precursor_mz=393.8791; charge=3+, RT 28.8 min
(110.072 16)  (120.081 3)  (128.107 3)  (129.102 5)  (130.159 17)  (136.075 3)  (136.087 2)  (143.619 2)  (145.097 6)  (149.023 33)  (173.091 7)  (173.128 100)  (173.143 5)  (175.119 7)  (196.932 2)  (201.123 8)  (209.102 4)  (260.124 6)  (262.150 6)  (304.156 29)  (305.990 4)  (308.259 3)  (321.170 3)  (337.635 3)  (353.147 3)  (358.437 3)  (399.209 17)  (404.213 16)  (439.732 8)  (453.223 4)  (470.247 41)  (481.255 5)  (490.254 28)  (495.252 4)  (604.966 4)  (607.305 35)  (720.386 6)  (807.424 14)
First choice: SLTASLHAHSR, secure
Modifications: none
Formula: C49H82N18O16
Monoisotopic mass: 1178.6156 Da
Mass error: -0.1 ppm
Matched intensity: 77%
Backbone bonds with an ion: 9 of 10
From protein: Nucleolar protein 12 (NOL12, Q9UGY1)
Residues: 163-173
Order taken from the database: S1-L2
Interpreted peaks:
- 173.128: a2
- 470.247: y4
- 607.305: y5
- 304.156: y5(2+)
- 490.254: y9(2+)
- 399.209: y3
- 404.213: y7(2+)
- 110.072: imm(H)
- 807.424: y7
- 201.123: b2
- 439.732: y8(2+)
- 175.119: y1
- 173.091: int. TA
- 145.097: int. TA-28
- 262.150: y2
- 260.124: int. TAS
- 720.386: y6
- 481.255: y9-18(2+)
- 209.102: int. HA
- 453.223: y4-17

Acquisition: Sample organism: Homo sapiens. MS/MS fragmentation: HCD.